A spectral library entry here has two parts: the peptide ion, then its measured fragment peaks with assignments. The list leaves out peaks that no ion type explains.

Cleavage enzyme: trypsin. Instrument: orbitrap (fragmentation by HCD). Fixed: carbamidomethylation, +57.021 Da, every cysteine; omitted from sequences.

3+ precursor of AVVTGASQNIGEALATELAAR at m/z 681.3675
143.118	312	a2
171.113	455	b2
175.119	141	y1
246.158	126	y2
258.110	100	int. GEA
270.182	145	b3
317.194	139	y3
371.229	124	b4
430.277	285	y4
499.290	136	b6
559.325	226	y5
660.368	740	y6
731.405	999	y7
799.404	169	y16-NH3 2+
828.419	216	b9
844.486	377	y8
915.526	253	y9
941.497	138	b10
1044.555	114	y10
1083.570	122	y11-H2O
1101.592	593	y11
1127.575	126	b12
1198.602	121	b13
1328.718	90	y13
Confidence: 0.99

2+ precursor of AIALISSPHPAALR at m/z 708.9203
157.133	428	a2
175.118	144	y1
185.128	718	b2
227.175	116	int. LI
256.164	999	b3
369.247	330	b4
527.326	146	y5
581.338	122	y11 2+
761.445	496	y7
848.463	137	y8
935.509	604	y9
1048.576	421	y10
Confidence: 0.99

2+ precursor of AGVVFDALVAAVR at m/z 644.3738
120.081	170	Imm-F
175.120	82	y1
228.134	766	b3
299.208	168	a4
327.204	132	b4
416.261	172	y4
515.332	242	y5
628.412	162	y6
699.453	303	y7
814.478	674	y8
961.544	999	y9
1060.612	218	y10
Confidence: 0.99

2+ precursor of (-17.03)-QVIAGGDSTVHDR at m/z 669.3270
101.071	147	Imm-Q
175.119	347	y1
183.112	95	a2
296.196	126	a3
324.190	766	b3
427.203	393	y3
472.213	88	y9 2+
507.735	472	y10 2+
627.312	118	y5
714.343	259	y6
943.419	999	y9
1014.469	504	y10
Confidence: 0.99

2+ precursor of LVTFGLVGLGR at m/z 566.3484
120.081	348	Imm-F
185.164	999	a2
213.159	460	b2
221.128	357	int. TF-CO
249.122	87	int. TF
306.144	142	int. TFG
314.208	97	b3
402.244	270	y4
501.311	245	y5
671.420	610	y7
818.484	396	y8
919.535	899	y9
Confidence: 0.99